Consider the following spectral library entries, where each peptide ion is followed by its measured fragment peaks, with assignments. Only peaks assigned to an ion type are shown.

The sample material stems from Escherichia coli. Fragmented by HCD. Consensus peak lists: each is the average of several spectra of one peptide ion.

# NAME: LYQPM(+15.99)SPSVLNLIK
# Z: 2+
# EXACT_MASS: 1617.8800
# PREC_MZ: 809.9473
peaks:
101.071=0.646 imm Q, 129.102=0.394 y(1)-H2O, 130.086=0.227 y(1)-NH3, 136.076=1.000 imm Y, 147.113=0.436 y(1), 249.160=0.713 a(2), 260.197=0.186 y(2), 277.155=0.267 b(2),
284.161=0.097 int PSV, 405.214=0.097 b(3), 487.324=0.168 y(4), 600.406=0.149 y(5), 615.281=0.131 int PM(+15.99)SPSV, 624.374=0.138 int PSVLNL, 883.560=0.299 y(8), 970.599=0.166 y(9),
1150.688=0.226 y(11)-CH4SO, 1214.688=0.105 y(11)
How sure: 99%

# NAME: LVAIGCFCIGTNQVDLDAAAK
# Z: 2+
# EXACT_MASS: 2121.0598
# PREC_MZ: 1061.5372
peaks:
147.113=0.122 y(1), 157.134=0.254 int AI-CO, 185.129=0.122 int AI, 185.165=0.566 a(2), 200.139=0.041 y(2)-H2O, 201.124=0.044 y(2)-NH3, 213.160=1.000 b(2), 218.150=0.137 y(2),
228.134=0.040 int QV, 242.150=0.065 int AIG, 243.110=0.054 int NQ, 258.109=0.037 int DAA, 284.197=0.945 b(3), 289.187=0.109 y(3), 341.219=0.076 int VAIG, 360.224=0.195 y(4),
475.252=0.154 y(5), 588.336=0.185 y(6), 703.362=0.275 y(7), 802.431=0.146 y(8), 913.470=0.050 y(9)-NH3, 930.492=0.088 y(9), 1044.535=0.125 y(10), 1145.583=0.094 y(11),
1202.603=0.324 y(12), 1315.689=0.095 y(13)
How sure: 99%

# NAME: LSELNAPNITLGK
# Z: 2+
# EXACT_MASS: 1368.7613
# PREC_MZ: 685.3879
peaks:
102.055=0.314 imm E, 129.102=0.150 y(1)-H2O, 130.086=0.065 y(1)-NH3, 147.113=0.117 y(1), 158.092=0.085 int NA-CO, 173.128=0.260 a(2), 183.113=0.475 b(2)-H2O, 186.087=0.291 int NA,
186.124=0.116 y(2)-H2O, 189.087=0.076 int SE-CO, 199.071=0.129 int SE-H2O, 201.123=0.317 b(2), 204.134=0.353 y(2), 212.103=0.179 int PN, 217.082=0.217 int SE, 225.123=0.067 int EL-H2O,
243.134=0.074 int EL, 299.171=0.093 int LNA, 312.155=0.701 b(3)-H2O, 317.218=0.178 y(3), 325.187=0.172 int PNI, 330.166=0.424 b(3), 339.166=0.154 int ELN-H2O, 357.177=0.049 int ELN,
418.266=0.352 y(4), 426.235=0.128 int PNIT, 531.350=0.074 y(5), 539.319=0.066 int PNITL, 540.266=0.059 b(5)-NH3, 628.329=0.057 b(6), 645.393=0.051 y(6), 742.445=1.000 y(7),
813.482=0.390 y(8), 910.499=0.064 y(9)-NH3, 927.526=0.524 y(9), 1040.610=0.198 y(10), 1169.652=0.065 y(11), 1256.681=0.055 y(12)
How sure: 99%